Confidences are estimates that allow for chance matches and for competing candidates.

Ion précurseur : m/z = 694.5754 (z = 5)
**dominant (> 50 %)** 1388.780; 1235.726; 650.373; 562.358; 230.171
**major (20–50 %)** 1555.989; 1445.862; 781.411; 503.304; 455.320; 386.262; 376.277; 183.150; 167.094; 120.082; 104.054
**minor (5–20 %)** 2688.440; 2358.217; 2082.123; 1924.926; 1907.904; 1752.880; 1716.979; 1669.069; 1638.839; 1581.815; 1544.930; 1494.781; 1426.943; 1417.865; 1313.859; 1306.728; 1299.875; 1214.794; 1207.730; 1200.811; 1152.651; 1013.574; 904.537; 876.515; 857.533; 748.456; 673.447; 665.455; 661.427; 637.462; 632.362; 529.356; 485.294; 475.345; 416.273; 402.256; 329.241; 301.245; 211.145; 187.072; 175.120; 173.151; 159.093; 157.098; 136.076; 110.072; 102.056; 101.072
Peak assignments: y1 +K[+229.1629] (376.277), y2 +W (562.358), y3 +V (661.427), y4 +S (748.456), y5 +Q (876.515), y6 +H (1013.574), y8 +H[+57.0215]V (1306.728), y10 +GM (1494.781), y11 +S (1581.815), y12 +G (1638.839), y13 +N (1752.880), y15 +GD (1924.926), y20 (2688.440), b2 +[+229.1629]-TA (402.256), b3 +T (503.304), b4 +F (650.373), b5 +M (781.411), b7 +PK[+229.1629] (1235.726), b9 +PI (1445.862), b10 +V (1544.930), b12 +GD (1716.979), y15-NH3 (1907.904), b3-H2O (485.294), b4-H2O (632.362), a7 (1207.730), a9 (1417.865), int(VG) (157.098), int(PI-CO) (183.150), int(PI) (211.145), int(PK[+229.1629]) (455.320), int(PK[+229.1629]PI) (665.455), immonium Q (101.072), immonium M (104.054), immonium H (110.072), immonium F (120.082), immonium W (159.093), cleaved tag (230.171)
ID: [+229.1629]-TATFMPK[+229.1629]PIVGDNGSGMH[+57.0215]VHQSVWK[+229.1629]
Certainty: 70%
Next best: something unlisted (prob. 30%)
Observed mass: 3467.841 Da

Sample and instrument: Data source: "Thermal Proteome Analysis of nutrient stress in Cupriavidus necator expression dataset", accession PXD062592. The sample under study is from Cupriavidus necator H16. Sample details: strain: H16; material: cells. Proteolysis was carried out with trypsin. Mass spectrometer used: Q Exactive. These are deconvoluted peaks, so an ion of higher charge, the precursor included, can appear at its 1+ m/z.